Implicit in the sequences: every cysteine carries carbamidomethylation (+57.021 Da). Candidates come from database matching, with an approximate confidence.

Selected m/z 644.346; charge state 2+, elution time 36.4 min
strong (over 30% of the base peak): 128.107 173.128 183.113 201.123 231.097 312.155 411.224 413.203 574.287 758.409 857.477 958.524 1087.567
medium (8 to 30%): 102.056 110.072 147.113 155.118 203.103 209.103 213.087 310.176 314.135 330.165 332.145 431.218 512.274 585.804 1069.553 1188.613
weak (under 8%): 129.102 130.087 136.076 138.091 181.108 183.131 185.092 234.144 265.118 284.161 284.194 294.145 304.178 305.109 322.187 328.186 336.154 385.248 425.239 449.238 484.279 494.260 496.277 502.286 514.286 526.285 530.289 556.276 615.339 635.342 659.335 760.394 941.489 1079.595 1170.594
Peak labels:
147.11 → y1
310.18 → y2
411.22 → y3
574.29 → y4
758.41 → y6
857.48 → y7
958.52 → y8
1087.57 → y9
1188.61 → y10
201.12 → b2
330.17 → b3
431.22 → b4
129.10 → y1-H2O
130.09 → y1-NH3
556.28 → y4-H2O
1069.55 → y9-H2O
1170.59 → y10-H2O
585.80 → y10-H2O^2
183.11 → b2-H2O
312.16 → b3-H2O
413.20 → b4-H2O
512.27 → b5-H2O
173.13 → a2
635.34 → prec-H2O^2
203.10 → internal TE-CO
213.09 → internal TE-H2O
231.10 → internal TE
265.12 → internal YT
284.19 → internal VLA
314.14 → internal TET-H2O
332.15 → internal TET
336.15 → internal AYT
449.24 → internal LAYT
102.06 → imm(E)
136.08 → imm(Y)
Peptide candidates: {"VTETVLAYTYK": "confident"}
Modified residues: none
Formula: C60H94N12O19
From protein: Fructose-bisphosphate aldolase (PSYICH_LOCUS3347, A0A9P0G9X2)
Taxon: Psylliodes chrysocephalus
Measured neutral mass: 1286.677 Da

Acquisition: This sample is of Psylliodes chrysocephalus origin. Sample conditions: material: whole body, adult females (pool of 4). The proteins had been digested by trypsin. The instrument was Q Exactive, and the fragmentation method was HCD.